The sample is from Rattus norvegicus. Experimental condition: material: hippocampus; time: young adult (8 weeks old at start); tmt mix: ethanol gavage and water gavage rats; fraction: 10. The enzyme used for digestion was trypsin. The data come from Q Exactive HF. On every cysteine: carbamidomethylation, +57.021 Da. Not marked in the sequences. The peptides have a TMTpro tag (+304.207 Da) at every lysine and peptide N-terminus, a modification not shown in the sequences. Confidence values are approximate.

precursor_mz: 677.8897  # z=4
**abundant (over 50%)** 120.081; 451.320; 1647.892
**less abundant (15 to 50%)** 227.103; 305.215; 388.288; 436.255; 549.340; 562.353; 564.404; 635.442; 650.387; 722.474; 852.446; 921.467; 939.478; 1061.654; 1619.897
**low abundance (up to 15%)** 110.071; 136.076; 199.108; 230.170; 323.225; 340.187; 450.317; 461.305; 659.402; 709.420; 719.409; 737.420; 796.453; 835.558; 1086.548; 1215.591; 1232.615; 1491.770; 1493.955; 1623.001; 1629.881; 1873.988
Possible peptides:
1) MLTSDSFEKPELSALK - 0.99
Mods: only the fixed ones
Theoretical neutral mass: 2707.5288 Da
Backbone bonds with an ion: 14 of 15
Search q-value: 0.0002
Organism: Rattus norvegicus
Observed mass: 2707.530 Da
Order not shown by the fragments: P10-E11
Ions assigned:
imm. F 120.081
int. PE-CO 199.108
int. PE 227.103
cleaved tag 305.215
int. PEL 340.187
b1 436.255
y1 451.320
b2 549.340
int. EK 562.353
y2 564.404
y3 635.442
b3 650.387
int. EKP 659.402
a4 709.420
b4-H2O 719.409
y4 722.474
b4 737.420
int. SFEK 796.453
y5 835.558
b5 852.446
b6-H2O 921.467
b6 939.478
y7 1061.654
b7 1086.548
b8 1215.591
y8 1493.955
a9 1619.897
y9 1623.001
b9-H2O 1629.881
b9 1647.892
b11 1873.988